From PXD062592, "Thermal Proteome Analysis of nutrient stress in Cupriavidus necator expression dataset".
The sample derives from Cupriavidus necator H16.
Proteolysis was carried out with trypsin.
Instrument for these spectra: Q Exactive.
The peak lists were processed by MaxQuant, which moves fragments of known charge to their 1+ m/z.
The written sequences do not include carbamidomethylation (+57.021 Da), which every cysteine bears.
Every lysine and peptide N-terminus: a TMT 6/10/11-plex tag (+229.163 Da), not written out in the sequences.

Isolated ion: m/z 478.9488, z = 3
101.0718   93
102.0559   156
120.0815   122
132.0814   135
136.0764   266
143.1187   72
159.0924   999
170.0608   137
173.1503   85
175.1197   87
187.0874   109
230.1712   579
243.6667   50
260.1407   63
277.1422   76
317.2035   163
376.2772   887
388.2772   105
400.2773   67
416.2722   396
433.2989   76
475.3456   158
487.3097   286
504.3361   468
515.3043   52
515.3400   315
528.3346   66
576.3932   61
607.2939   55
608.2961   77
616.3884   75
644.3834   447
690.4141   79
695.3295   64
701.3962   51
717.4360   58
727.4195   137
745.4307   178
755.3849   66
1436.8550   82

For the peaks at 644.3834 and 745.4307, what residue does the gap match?
Gap: 101.0473 | Match: threonine (T) | Residue mass: 101.0477

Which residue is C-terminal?
Lysine, i.e. K.

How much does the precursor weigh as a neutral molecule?
Take the m/z, subtract 1.00728, multiply what remains by 3, and you get 1433.825 Da.

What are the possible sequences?
SVVETWQK
How sure: 99%

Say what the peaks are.
101.0718: imm Q; 102.0559: imm E; 159.0924: imm W; 230.1712: tag ion; 317.2035: b1; 376.2772: y1; 388.2772: a2; 416.2722: b2; 487.3097: y2-NH3; 504.3361: y2; 515.3400: b3; 616.3884: a4; 644.3834: b4; 690.4141: y3; 717.4360: a5; 727.4195: b5-H2O; 745.4307: b5

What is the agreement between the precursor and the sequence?
Using the theoretical m/z of 478.9501, one obtains an error of -2.7 ppm.

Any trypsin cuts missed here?
It has none.

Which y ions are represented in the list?
y1, y2 and y3.